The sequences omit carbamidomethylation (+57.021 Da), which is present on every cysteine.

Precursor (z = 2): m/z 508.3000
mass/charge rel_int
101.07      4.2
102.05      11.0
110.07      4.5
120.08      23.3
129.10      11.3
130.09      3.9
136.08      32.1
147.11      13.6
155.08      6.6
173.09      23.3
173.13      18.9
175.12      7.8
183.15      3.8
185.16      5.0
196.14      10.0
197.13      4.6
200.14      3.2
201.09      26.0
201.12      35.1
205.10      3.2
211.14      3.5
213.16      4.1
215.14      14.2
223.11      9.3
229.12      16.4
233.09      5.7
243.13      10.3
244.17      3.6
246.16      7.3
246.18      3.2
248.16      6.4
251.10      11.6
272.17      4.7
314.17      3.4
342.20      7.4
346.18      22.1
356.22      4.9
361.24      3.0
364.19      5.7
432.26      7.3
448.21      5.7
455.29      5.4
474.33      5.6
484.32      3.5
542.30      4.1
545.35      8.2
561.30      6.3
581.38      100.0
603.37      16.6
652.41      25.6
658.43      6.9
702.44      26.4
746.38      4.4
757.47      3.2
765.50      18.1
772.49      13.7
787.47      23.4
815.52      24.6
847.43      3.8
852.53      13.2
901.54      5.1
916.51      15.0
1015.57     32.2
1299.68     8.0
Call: YSLAPLVPR [99%]
Chemical formula: C48H78N12O12; Calculated monoisotopic mass: 1014.5862 Da; Mass error: -0.8 ppm; Share of listed intensity explained: 33%; Neutral mass: 1014.585 Da; Residues whose order the peaks leave open: L6-V7
Assigned peaks: 136.08 (Imm-Y) | 175.12 (y1) | 223.11 (a2) | 233.09 (b2-H2O) | 251.10 (b2) | 272.17 (y2) | 346.18 (b3-H2O) | 364.19 (b3) | 484.32 (y4) | 581.38 (y5) | 652.41 (y6) | 765.50 (y7) | 852.53 (y8)

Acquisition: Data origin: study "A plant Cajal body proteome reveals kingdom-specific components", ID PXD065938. Material from Nicotiana benthamiana was analysed. The sample: material: leaf nuclear fractions and isolated Cajal bodies; extract: fluorescence-activated sorted nuclei and particles, crosslink reversed; method: label-free, Orbitrap Exploris 480, top20 HCD; pooled peak list. The proteins underwent trypsin digestion. These are deconvoluted peaks, so an ion of higher charge, the precursor included, can appear at its 1+ m/z.